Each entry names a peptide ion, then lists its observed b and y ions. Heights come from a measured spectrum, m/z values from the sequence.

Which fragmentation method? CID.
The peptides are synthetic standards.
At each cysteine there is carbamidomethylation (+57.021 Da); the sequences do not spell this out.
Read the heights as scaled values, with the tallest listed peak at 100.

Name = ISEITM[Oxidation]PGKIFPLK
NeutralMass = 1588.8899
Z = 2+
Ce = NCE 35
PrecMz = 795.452
# ProductMz RelativeIntensity assignment
260.197 1 y_2+
330.166 8 b_3+
357.250 29 y_3+
443.250 5 b_4+
450.289 1 y_8++
487.255 1 b_9++
504.318 17 y_4+
523.807 1 y_9++
544.298 8 b_5+
574.331 6 y_10++
617.331 10 b_11++
617.402 10 y_5+
630.873 15 y_11++
665.857 1 b_12++
691.333 14 b_6+
695.394 12 y_12++
722.399 2 b_13++
738.910 22 y_13++
745.497 5 y_6+
802.519 2 y_7+
845.407 2 b_8+
899.571 100 y_8+
973.502 3 b_9+
1046.607 16 y_9+
1086.586 12 b_10+
1147.654 27 y_10+
1233.655 31 b_11+
1260.738 4 y_11+
1330.708 1 b_12+
1389.781 1 y_12+
1443.792 5 b_13+
1476.813 1 y_13+

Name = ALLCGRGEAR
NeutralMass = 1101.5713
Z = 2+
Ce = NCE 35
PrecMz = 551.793
# ProductMz RelativeIntensity assignment
175.119 11 y_1+
185.128 5 b_2+
246.156 62 y_2+
294.664 1 y_5++
298.213 2 b_3+
323.175 3 y_6++
375.199 1 y_3+
403.190 3 y_7++
429.219 3 b_8++
432.220 16 y_4+
458.243 7 b_4+
459.732 7 y_8++
515.265 10 b_5+
516.274 14 y_9++
588.321 2 y_5+
645.343 5 y_6+
671.366 7 b_6+
728.387 3 b_7+
805.373 2 y_7+
857.430 100 b_8+
918.457 1 y_8+
928.467 13 b_9+

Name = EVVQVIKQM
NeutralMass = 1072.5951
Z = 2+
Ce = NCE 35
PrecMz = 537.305
# ProductMz RelativeIntensity assignment
150.058 1 y_1+
229.118 13 b_2+
260.152 29 y_4++
278.117 35 y_2+
309.686 1 y_5++
328.187 9 b_3+
373.715 5 y_6++
398.750 4 b_7++
406.212 100 y_3+
423.249 18 y_7++
456.245 10 b_4+
462.779 39 b_8++
472.784 2 y_8++
519.296 75 y_4+
555.314 32 b_5+
618.364 31 y_5+
668.398 70 b_6+
746.423 26 y_6+
796.493 39 b_7+
845.491 18 y_7+
924.551 49 b_8+
944.560 1 y_8+

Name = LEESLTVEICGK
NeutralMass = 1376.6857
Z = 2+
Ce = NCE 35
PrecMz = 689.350
# ProductMz RelativeIntensity assignment
204.134 2 y_2+
243.134 13 b_2+
353.184 1 y_6++
364.165 20 y_3+
372.177 9 b_3+
459.209 10 b_4+
460.250 4 y_8++
477.249 23 y_4+
568.287 12 y_10++
572.293 26 b_5+
606.292 56 y_5+
632.808 9 y_11++
673.340 17 b_6+
705.360 39 y_6+
772.409 10 b_7+
806.408 100 y_7+
901.451 9 b_8+
919.492 16 y_8+
1006.524 23 y_9+
1014.535 10 b_9+
1135.566 38 y_10+
1174.566 2 b_10+
1231.588 4 b_11+
1264.609 2 y_11+

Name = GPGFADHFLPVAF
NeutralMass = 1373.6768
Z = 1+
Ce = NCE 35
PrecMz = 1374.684
# ProductMz RelativeIntensity assignment
430.208 1 b_5+
433.245 1 y_4+
545.235 1 b_6+
546.329 1 y_5+
682.294 6 b_7+
829.363 23 b_8+
830.456 13 y_7+
942.447 100 b_9+
945.483 1 y_8+
1016.520 1 y_9+
1039.500 4 b_10+
1138.568 29 b_11+
1163.588 3 y_10+
1209.605 55 b_12+
1220.610 21 y_11+
1317.663 1 y_12+

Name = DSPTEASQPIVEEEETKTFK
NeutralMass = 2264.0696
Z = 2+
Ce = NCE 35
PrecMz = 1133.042
# ProductMz RelativeIntensity assignment
395.229 2 y_3+
401.167 1 b_4+
523.324 2 y_4+
530.209 2 b_5+
601.246 4 b_6+
620.309 1 y_10++
624.372 4 y_5+
688.278 4 b_7+
725.377 3 y_12++
753.414 3 y_6+
789.406 1 y_13++
816.337 7 b_8+
832.923 4 y_14++
868.441 9 y_15++
882.457 6 y_7+
913.390 1 b_9+
932.962 4 y_16++
935.931 1 b_17++
983.486 2 y_17++
986.455 1 b_18++
1011.499 11 y_8+
1026.474 2 b_10+
1032.013 32 y_18++
1059.989 2 b_19++
1075.529 59 y_19++
1125.542 1 b_11+
1140.542 6 y_9+
1239.610 13 y_10+
1254.585 2 b_12+
1352.694 3 y_11+
1383.627 1 b_13+
1449.747 100 y_12+
1512.670 1 b_14+
1577.806 8 y_13+
1641.713 1 b_15+
1664.838 15 y_14+
1735.875 7 y_15+
1742.760 1 b_16+
1864.917 1 y_16+
1870.855 1 b_17+
1965.965 1 y_17+
1971.903 1 b_18+

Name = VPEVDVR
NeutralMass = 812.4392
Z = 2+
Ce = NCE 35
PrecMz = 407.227
# ProductMz RelativeIntensity assignment
175.119 2 y_1+
197.128 5 b_2+
274.187 63 y_2+
309.166 1 y_5++
326.171 4 b_3+
357.693 100 y_6++
389.214 4 y_3+
425.239 2 b_4+
488.283 5 y_4+
540.266 43 b_5+
617.325 17 y_5+
639.335 1 b_6+
714.378 8 y_6+

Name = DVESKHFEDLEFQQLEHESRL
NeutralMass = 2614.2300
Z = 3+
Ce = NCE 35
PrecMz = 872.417
# ProductMz RelativeIntensity assignment
252.642 1 y_4++
280.140 1 b_5++
288.203 3 y_2+
344.145 10 b_3+
348.669 1 b_6++
375.235 45 y_3+
385.693 4 y_6++
422.203 1 b_7++
431.177 16 b_4+
442.235 6 y_7++
486.725 6 b_8++
504.278 38 y_4+
506.265 9 y_8++
559.272 9 b_5+
570.294 8 y_9++
641.337 98 y_5+
696.331 7 b_6+
708.349 8 y_11++
738.836 8 b_12++
764.891 32 y_12++
770.379 100 y_6+
843.400 14 b_7+
866.894 1 b_14++
883.463 70 y_7+
886.926 20 y_14++
972.442 41 b_8+
987.958 14 b_16++
1011.522 61 y_8+
1087.469 36 b_9+
1093.037 8 y_17++
1121.008 16 b_18++
1139.580 31 y_9+
1200.553 12 b_10+
1242.575 2 b_20++
1250.609 1 y_20++
1286.649 28 y_10+
1329.596 24 b_11+
1415.691 9 y_11+
1476.664 8 b_12+
1528.775 7 y_12+
1604.723 4 b_13+
1643.802 3 y_13+
1732.781 2 b_14+
1772.845 3 y_14+
1845.865 1 b_15+
1919.913 1 y_15+
1974.908 1 b_16+

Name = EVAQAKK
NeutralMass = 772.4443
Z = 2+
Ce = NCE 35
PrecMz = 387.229
# ProductMz RelativeIntensity assignment
147.113 70 y_1+
229.118 36 b_2+
273.174 6 y_5++
275.208 5 y_2+
300.155 21 b_3+
314.177 74 b_6++
322.708 12 y_6++
346.245 15 y_3+
428.214 20 b_4+
474.303 5 y_4+
499.251 11 b_5+
545.341 33 y_5+
627.346 100 b_6+
644.409 90 y_6+

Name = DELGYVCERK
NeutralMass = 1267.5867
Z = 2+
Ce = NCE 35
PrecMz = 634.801
# ProductMz RelativeIntensity assignment
245.077 21 b_2+
303.214 13 y_2+
346.181 2 y_5++
358.161 5 b_3+
415.182 11 b_4+
427.713 9 y_6++
432.257 5 y_3+
456.224 38 y_7++
512.766 100 y_8++
561.748 2 b_9++
577.287 45 y_9++
578.246 27 b_5+
592.287 44 y_4+
677.314 3 b_6+
691.356 55 y_5+
837.345 2 b_7+
854.419 24 y_6+
911.440 65 y_7+
966.387 4 b_8+
1024.524 11 y_8+
1122.488 7 b_9+
1153.567 1 y_9+

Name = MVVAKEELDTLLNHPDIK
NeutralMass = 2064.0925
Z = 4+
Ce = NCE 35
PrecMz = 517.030
# ProductMz RelativeIntensity assignment
147.113 1 y_1+
188.116 1 y_3++
231.116 23 b_2+
241.798 6 y_6+++
260.197 28 y_2+
265.162 1 b_5++
305.171 2 y_5++
317.187 1 y_8+++
330.185 11 b_3+
350.870 3 y_9+++
362.193 1 y_6++
375.224 2 y_3+
389.212 3 y_10+++
394.205 2 b_7++
401.222 2 b_4+
450.747 4 b_8++
472.277 7 y_4+
475.277 4 y_8++
508.260 53 b_9++
525.801 7 y_9++
529.317 1 b_5+
531.948 1 b_14+++
555.633 5 y_14+++
558.784 3 b_10++
564.299 1 b_15+++
579.312 22 y_15+++
583.314 5 y_10++
602.642 28 b_16+++
609.336 2 y_5+
612.335 100 y_16+++
615.326 4 b_11++
639.856 7 y_11++
640.336 2 b_17+++
645.358 80 y_17+++
658.359 1 b_6+
671.868 3 b_12++
704.378 2 y_12++
723.378 2 y_6+
768.899 3 y_13++
787.402 2 b_7+
797.419 1 b_14++
832.946 1 y_14++
836.462 1 y_7+
868.465 1 y_15++
900.486 2 b_8+
903.459 2 b_16++
967.533 1 y_17++
1015.513 1 b_9+
1116.561 1 b_10+
1165.621 1 y_10+
1229.645 1 b_11+

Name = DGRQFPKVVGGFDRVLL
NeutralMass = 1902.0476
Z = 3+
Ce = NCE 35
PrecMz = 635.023
# ProductMz RelativeIntensity assignment
229.111 2 b_4++
245.186 3 y_2+
302.646 1 b_5++
308.195 1 y_5++
329.157 4 b_3+
344.254 1 y_3+
351.172 8 b_6++
410.240 1 y_7++
415.219 13 b_7++
438.751 2 y_8++
457.215 15 b_4+
464.754 82 b_8++
488.285 2 y_9++
500.355 36 y_4+
514.288 40 b_9++
537.819 2 y_10++
542.799 8 b_10++
571.309 5 b_11++
604.284 56 b_5+
615.382 11 y_5+
644.844 2 b_12++
650.393 4 y_12++
701.337 6 b_6+
702.357 11 b_13++
723.927 3 y_13++
762.451 10 y_6+
780.408 5 b_14++
787.956 3 y_14++
819.472 31 y_7+
829.432 49 b_7+
876.494 100 y_8+
886.484 26 b_16++
894.518 2 y_16++
928.500 5 b_8+
975.562 67 y_9+
1027.568 1 b_9+
1074.631 14 y_10+
1084.590 1 b_10+
1141.611 1 b_11+
1202.726 1 y_11+
1299.778 1 y_12+